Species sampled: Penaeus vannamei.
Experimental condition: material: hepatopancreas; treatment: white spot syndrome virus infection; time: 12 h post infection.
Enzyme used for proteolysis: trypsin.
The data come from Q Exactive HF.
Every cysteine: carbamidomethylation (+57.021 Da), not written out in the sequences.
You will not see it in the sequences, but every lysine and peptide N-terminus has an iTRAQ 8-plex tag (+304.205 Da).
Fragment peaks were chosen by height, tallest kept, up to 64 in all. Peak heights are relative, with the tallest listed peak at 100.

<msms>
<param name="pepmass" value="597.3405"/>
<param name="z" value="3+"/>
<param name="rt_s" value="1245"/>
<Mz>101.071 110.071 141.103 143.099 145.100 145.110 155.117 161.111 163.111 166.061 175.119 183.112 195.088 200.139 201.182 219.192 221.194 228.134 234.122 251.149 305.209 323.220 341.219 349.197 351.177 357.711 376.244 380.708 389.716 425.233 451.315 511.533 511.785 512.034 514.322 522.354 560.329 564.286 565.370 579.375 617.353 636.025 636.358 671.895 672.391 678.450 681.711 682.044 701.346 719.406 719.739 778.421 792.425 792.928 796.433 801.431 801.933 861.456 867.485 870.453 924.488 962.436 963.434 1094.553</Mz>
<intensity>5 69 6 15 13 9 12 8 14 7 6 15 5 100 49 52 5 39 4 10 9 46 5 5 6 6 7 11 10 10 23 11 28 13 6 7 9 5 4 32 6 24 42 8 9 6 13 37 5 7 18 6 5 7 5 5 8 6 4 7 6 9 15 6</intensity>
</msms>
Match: TSTTTAGSTVGAK [fairly high, 90%]
Modifications: only the fixed ones; Calculated monoisotopic mass: 1789.0043 Da; Bond coverage: 7 of 12; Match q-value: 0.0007; Protein match: C2H2-type domain-containing protein (C7M84_023411, A0A3R7QM28); Location: 165-177; Stretches of unproven order: T1-T5, S8-T9
Marked peaks:
m/z 451.32: y1
m/z 522.35: y2
m/z 579.38: y3
m/z 678.45: y4
m/z 796.43: b5
m/z 867.49: b6
m/z 924.49: b7
m/z 778.42: b5-H2O
m/z 1094.55: b9-H2O
m/z 305.21: whole tag